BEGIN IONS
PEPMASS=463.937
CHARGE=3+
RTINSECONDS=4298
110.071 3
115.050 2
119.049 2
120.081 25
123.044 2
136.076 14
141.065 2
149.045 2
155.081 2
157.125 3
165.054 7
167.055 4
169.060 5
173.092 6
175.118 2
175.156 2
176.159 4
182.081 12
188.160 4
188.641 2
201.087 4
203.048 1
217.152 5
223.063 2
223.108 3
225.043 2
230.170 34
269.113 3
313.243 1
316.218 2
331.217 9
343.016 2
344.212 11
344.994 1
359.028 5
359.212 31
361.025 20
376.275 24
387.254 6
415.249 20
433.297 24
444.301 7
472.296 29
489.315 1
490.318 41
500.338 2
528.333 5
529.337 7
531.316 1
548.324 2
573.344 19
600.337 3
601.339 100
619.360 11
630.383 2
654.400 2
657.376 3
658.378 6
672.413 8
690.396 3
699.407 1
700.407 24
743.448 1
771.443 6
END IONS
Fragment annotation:
376.275 → y1 +K(+229.16)
188.641 → y1 2+
433.297 → y2 +G
217.152 → y2 2+
490.318 → y3 +G
619.360 → y4 +E
690.396 → y5 +A
359.212 → b1 +(+229.16)-E
472.296 → b2 +L
601.339 → b3 +E
700.407 → b4 +V
771.443 → b5 +A
331.217 → a1
444.301 → a2
573.344 → a3
672.413 → a4
743.448 → a5
115.050 → internal GG
173.092 → internal AE-CO
201.087 → internal AE
230.170 → cleaved tag
Best hit: (+229.16)-ELEVAEGGK(+229.16) (confidence 0.99)
Modified residues: a TMT 6/10/11-plex tag on the N-terminus and a TMT 6/10/11-plex tag on K9
Calculated mass: 1388.7917 Da
Share of listed intensity explained: 65%
Backbone bonds with an ion: 8 of 8
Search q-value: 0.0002
Protein match: Hsp90 co-chaperone Cdc37 (CDC37, Q16543)

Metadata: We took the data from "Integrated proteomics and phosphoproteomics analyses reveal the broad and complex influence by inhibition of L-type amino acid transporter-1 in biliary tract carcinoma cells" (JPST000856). The sample is from Homo sapiens. Conditions of this sample: strain: KKU-213; material: biliary tract cancer cells; extract: whole proteome. Enzymatic digestion was performed using trypsin. The instrument used was Q Exactive.